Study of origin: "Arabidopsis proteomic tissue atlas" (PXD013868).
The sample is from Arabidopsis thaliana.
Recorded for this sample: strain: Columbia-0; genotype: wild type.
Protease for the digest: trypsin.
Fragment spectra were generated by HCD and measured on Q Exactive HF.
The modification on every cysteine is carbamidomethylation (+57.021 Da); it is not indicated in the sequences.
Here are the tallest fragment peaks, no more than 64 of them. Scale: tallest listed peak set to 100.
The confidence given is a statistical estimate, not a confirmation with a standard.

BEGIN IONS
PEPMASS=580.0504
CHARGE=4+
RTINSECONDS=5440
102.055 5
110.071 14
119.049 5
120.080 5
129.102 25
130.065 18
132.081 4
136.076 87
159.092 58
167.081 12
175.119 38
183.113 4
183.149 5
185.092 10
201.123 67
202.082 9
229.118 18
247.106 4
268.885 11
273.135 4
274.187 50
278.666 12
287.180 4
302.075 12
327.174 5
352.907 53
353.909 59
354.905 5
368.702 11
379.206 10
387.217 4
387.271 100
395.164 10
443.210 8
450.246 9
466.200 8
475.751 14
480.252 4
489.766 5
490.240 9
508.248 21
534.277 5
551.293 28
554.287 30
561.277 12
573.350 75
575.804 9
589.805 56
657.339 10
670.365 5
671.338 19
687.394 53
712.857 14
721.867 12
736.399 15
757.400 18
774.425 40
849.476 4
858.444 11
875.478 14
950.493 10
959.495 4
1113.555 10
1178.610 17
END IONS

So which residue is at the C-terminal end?
Arginine, written R.

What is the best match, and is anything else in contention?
{"DIKLEHLEEAYTTSNWIVR": "secure, 99%"}

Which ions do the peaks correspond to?
immonium E: 102.055
immonium H: 110.071
immonium Y: 136.076
immonium W: 159.092
y1: 175.119
a2: 201.123
int SN: 202.082
b2: 229.118
y2: 274.187
y4-NH3 2+: 278.666
y4 2+: 287.180
b6 2+: 368.702
y6-NH3 2+: 379.206
y3: 387.271
y8-NH3 2+: 480.252
b8 2+: 489.766
y18 4+: 551.293
b9 2+: 554.287
y4: 573.350
b10 2+: 589.805
y5-NH3: 670.365
b11 2+: 671.338
y5: 687.394
b12-H2O 2+: 712.857
b12 2+: 721.867
b6: 736.399
y6-NH3: 757.400
y6: 774.425
b7: 849.476
y7-NH3: 858.444
y7: 875.478
y8-NH3: 959.495
b10: 1178.610